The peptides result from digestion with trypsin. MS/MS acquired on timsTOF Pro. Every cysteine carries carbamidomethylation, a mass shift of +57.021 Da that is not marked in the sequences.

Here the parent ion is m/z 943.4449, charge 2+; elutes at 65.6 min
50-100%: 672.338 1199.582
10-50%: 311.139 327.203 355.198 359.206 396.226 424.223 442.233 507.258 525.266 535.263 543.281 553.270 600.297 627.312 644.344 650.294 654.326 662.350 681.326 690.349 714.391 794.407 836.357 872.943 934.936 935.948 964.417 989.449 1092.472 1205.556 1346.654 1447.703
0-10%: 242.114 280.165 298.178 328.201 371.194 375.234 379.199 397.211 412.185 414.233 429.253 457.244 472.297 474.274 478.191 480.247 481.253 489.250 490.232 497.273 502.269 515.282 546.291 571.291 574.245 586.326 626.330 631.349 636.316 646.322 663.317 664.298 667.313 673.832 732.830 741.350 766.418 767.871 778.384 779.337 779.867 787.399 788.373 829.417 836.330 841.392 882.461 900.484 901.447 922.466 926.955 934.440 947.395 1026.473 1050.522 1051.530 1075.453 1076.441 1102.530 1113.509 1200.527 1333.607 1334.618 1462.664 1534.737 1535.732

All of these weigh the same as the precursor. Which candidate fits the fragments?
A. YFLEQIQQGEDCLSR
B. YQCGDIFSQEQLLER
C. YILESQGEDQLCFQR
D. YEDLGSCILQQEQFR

Answer: A, YFLEQIQQGEDCLSR. For the b and y ions, the match counts are 19 for A, 0 for B, 0 for C and 0 for D.

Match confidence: 0.99
Fragment annotation:
- 375.234: y3
- 535.263: y4
- 650.294: y5
- 779.337: y6
- 836.357: y7
- 964.417: y8
- 1092.472: y9
- 1205.556: y10
- 1333.607: y11
- 667.313: y11 2+
- 1462.664: y12
- 788.373: y13 2+
- 311.139: b2
- 424.223: b3
- 553.270: b4
- 681.326: b5
- 794.407: b6
- 922.466: b7
- 1050.522: b8
- 947.395: y8-NH3
- 1075.453: y9-NH3
- 779.867: y13-NH3 2+
- 663.317: b5-H2O
- 664.298: b5-NH3
- 396.226: a3
- 766.418: a6
- 934.440: prec-H2O 2+
- 934.936: prec-NH3 2+
- 371.194: int LEQ
- 1051.530: b8 isotope
- 1334.618: y11 isotope